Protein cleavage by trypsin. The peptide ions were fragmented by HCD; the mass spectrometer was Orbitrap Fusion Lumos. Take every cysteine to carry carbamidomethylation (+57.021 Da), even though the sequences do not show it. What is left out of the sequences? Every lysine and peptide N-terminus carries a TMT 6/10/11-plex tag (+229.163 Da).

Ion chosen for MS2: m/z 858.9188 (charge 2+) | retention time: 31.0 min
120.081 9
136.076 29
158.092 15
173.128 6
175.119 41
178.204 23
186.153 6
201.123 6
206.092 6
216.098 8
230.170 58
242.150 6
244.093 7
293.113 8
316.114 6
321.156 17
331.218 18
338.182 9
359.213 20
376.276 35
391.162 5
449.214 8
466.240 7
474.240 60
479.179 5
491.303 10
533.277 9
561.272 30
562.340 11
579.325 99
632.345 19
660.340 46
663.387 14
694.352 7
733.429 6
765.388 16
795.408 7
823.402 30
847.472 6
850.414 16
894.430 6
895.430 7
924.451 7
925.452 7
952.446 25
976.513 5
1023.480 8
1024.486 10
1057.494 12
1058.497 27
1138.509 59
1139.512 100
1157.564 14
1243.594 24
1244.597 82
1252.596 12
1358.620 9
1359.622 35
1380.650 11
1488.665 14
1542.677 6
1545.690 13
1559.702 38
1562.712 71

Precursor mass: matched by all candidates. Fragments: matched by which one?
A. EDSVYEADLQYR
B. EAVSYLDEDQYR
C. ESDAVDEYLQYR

Answer: A

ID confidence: very high, 99%
Fragment annotation: 175.119 y1, 338.182 y2, 466.240 y3, 579.325 y4, 694.352 y5, 765.388 y6, 894.430 y7, 1057.494 y8, 1243.594 y10, 1358.620 y11, 359.213 b1, 474.240 b2, 561.272 b3, 660.340 b4, 823.402 b5, 952.446 b6, 1023.480 b7, 1138.509 b8, 158.092 y1-NH3, 321.156 y2-NH3, 449.214 y3-NH3, 331.218 a1, 533.277 a3, 632.345 a4, 795.408 a5, 924.451 a6, 242.150 internal LQ, 293.113 internal YE, 316.114 internal EAD, 479.179 internal YEAD, 136.076 imm(Y), 230.170 intact tag, 925.452 a6 iso1, 1024.486 b7 iso1